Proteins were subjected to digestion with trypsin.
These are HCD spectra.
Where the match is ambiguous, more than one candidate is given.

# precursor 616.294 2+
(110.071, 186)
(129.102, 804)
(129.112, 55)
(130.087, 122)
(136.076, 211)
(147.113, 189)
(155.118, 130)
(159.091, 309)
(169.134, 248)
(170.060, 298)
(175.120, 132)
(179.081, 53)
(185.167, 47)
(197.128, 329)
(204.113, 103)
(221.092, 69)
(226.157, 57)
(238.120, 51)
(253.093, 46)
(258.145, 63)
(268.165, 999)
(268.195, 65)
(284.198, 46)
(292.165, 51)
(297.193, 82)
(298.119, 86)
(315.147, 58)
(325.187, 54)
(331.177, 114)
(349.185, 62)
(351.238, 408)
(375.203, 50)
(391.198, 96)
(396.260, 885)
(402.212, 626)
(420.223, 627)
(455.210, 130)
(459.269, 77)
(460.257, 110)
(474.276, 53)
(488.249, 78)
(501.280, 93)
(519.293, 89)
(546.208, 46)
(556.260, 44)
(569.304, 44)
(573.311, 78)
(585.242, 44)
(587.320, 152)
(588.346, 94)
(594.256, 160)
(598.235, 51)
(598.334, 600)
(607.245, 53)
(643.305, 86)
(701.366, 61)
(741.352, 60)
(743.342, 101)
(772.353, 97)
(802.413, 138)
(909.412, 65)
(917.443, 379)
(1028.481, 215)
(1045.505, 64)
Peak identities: 175.120 -> y1 | 459.269 -> y4 | 573.311 -> y5 | 701.366 -> y6 | 802.413 -> y7 | 917.443 -> y8 | 1045.505 -> y9 | 315.147 -> b2 | 1028.481 -> y9-NH3 | 298.119 -> b2-NH3 | 129.112 -> imm R | 159.091 -> imm W
What it could be:
1. WQDTQNGNIR [90%]
Modifications: none | Elemental formula: C51H78N18O18 | Cleavages seen: 7 of 9 | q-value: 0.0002 | Residues the ladder does not order: G7-I9